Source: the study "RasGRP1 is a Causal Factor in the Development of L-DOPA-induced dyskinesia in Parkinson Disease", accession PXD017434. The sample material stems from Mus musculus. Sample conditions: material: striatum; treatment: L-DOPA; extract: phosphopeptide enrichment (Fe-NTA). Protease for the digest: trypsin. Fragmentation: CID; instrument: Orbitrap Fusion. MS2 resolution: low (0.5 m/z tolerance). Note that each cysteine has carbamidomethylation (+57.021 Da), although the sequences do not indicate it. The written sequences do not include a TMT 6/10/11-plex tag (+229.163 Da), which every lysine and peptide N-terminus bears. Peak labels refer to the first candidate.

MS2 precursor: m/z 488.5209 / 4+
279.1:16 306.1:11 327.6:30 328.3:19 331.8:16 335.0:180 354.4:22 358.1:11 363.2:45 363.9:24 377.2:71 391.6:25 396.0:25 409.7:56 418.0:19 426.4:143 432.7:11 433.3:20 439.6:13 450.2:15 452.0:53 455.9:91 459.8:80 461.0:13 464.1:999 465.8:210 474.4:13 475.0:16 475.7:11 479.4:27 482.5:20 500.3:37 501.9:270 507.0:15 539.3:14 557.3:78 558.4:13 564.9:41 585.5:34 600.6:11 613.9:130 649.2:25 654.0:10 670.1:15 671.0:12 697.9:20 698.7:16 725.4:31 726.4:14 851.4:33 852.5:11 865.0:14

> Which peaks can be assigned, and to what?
[(396.0, "y3++"), (501.9, "y5++"), (585.5, "y6++"), (613.9, "y7++"), (409.7, "y7+++"), (465.8, "y9+++"), (500.3, "b3+"), (557.3, "b4+"), (725.4, "b6+"), (363.2, "b6++"), (564.9, "y7-H3PO4++"), (851.4, "b8-H3PO4+"), (426.4, "b8-H3PO4++"), (464.1, "prec-H3PO4++++"), (558.4, "b4+ 13C"), (726.4, "b6+ 13C"), (852.5, "b8-H3PO4+ 13C")]

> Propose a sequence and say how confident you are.
AAQGPAGS[Phospho]PDKGK
Confidence: 99%

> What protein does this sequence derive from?
SRC kinase signaling inhibitor 1 (Srcin1, Q9QWI6), residues 1178 to 1190.

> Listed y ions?
y3, y5, y6, y7 and y9.